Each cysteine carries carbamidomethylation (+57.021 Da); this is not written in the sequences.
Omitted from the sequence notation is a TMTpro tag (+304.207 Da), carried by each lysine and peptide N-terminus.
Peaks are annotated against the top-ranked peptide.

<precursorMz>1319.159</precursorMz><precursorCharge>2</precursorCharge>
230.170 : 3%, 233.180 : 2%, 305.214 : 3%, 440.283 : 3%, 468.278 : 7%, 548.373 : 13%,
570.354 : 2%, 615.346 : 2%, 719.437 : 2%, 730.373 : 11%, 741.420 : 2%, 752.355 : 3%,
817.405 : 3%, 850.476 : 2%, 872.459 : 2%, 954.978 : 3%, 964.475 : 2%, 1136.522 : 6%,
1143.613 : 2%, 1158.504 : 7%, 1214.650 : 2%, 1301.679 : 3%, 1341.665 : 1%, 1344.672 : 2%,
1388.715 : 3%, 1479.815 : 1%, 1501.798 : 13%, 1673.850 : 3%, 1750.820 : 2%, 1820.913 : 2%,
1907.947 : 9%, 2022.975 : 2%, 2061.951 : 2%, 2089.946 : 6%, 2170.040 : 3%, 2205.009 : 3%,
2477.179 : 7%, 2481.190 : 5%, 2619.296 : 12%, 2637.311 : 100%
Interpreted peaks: nothing assigned
Candidate: not identified
Measured neutral mass: 2636.303 Da

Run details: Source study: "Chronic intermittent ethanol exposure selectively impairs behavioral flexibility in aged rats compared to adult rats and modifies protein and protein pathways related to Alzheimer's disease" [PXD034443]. The sample was prepared from Rattus norvegicus. Recorded for this sample: material: hippocampus; time: aged (70 weeks old at start); tmt mix: ethanol gavage and water gavage rats; fraction: 10. Peptides were generated by digestion with trypsin. MS/MS acquired on Q Exactive HF.